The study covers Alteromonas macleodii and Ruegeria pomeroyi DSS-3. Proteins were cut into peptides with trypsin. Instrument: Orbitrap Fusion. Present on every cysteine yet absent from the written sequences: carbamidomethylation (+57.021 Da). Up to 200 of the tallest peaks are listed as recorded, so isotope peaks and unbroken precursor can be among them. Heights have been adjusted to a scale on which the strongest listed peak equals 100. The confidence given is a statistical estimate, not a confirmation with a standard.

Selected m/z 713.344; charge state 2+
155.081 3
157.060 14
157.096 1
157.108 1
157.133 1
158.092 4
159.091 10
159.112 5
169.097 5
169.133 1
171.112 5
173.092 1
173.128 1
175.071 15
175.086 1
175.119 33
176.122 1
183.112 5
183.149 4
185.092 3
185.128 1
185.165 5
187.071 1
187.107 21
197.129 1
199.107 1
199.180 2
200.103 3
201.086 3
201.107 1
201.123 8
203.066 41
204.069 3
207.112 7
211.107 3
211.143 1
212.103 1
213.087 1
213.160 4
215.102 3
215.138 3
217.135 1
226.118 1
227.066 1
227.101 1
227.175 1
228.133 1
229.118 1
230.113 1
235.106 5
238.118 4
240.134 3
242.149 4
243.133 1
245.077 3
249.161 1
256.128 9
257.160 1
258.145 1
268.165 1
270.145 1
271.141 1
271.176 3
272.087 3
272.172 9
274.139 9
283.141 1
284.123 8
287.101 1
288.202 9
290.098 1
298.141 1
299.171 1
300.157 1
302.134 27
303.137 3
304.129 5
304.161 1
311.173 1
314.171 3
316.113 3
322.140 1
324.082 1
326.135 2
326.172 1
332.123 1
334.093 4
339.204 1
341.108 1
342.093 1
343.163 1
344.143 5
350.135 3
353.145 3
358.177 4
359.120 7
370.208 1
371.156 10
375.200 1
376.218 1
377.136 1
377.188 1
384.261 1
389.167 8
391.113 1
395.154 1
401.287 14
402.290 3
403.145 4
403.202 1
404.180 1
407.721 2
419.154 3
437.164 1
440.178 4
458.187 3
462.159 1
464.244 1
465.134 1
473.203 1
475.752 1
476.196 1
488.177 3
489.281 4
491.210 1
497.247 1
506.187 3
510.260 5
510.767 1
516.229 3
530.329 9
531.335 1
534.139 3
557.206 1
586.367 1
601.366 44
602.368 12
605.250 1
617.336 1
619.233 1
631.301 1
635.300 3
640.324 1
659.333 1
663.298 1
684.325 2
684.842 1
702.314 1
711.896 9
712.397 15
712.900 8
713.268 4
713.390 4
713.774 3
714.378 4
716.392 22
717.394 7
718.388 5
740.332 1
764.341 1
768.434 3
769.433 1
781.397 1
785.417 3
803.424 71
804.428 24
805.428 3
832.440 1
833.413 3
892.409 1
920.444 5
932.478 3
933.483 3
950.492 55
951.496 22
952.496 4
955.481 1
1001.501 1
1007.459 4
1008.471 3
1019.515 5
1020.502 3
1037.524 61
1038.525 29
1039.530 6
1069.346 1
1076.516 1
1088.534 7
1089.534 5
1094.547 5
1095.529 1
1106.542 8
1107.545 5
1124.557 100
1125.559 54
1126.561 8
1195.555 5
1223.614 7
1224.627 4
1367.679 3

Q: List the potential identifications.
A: SDVSSFSDAELLR
Confidence in the match: 99%

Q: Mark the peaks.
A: 1124.557: y10, 803.424: y7, 1037.524: y9, 950.492: y8, 1125.559: y10 isotope, 601.366: y5, 203.066: b2, 175.119: y1, 1038.525: y9 isotope, 302.134: b3, 804.428: y7 isotope, 951.496: y8 isotope, 716.392: y6, 187.107: int. VS, 175.071: a2, 401.287: y3, 602.368: y5 isotope, 371.156: b4-H2O, 288.202: y2, 274.139: a3, 530.329: y4, 1126.561: y10 2nd isotope, 389.167: b4, 1106.542: y10-H2O, 284.123: b3-H2O, 207.112: int. SF-CO, 717.394: y6 isotope, 1223.614: y11, 1039.530: y9 2nd isotope, 304.129: int. SSF-H2O, 1019.515: y9-H2O, 169.097: int. VS-H2O, 235.106: int. SF, 159.112: int. VS-CO, 510.260: y9-H2O^2, 1107.545: y10-H2O isotope, 1224.627: y11 isotope, 158.092: y1-NH3, 952.496: y8 2nd isotope, 403.145: int. SDAE, 1020.502: y9-NH3, 458.187: b5-H2O, 350.135: int. FSD, 201.086: int. AE, 303.137: b3 isotope, 215.138: int. EL-CO, 215.102: int. DV, 805.428: y7 2nd isotope, 314.171: int. AEL, 402.290: y3 isotope, 785.417: y7-H2O, 932.478: y8-H2O, 204.069: b2 isotope, 316.113: int. DAE, 271.176: y2-NH3, 199.180: int. LL-CO, 332.123: int. FSD-H2O, 384.261: y3-NH3, 475.752: y8^2, 187.071: int. DA, 322.140: int. SSF, 243.133: int. EL, 531.335: y4 isotope, 227.175: int. LL, 605.250: b6-H2O, 476.196: b5, 176.122: y1 isotope, 173.092: int. AE-CO, 157.108: y1-H2O, 437.164: int. SFSD

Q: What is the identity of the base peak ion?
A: m/z 1124.557 is identified as y10, representing the last 10 residues (SSFSDAELLR), charge 1+.

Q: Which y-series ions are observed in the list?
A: y1, y2, y3, y4, y5, y6, y7, y8, y9, y10 and y11.

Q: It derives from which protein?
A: inorganic diphosphatase (ppaC, Q5LNQ6, Ruegeria pomeroyi), residues 189 to 201.

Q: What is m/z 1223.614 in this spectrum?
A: m/z 1223.614: y11, the last 11 residues (VSSFSDAELLR), charge 1+.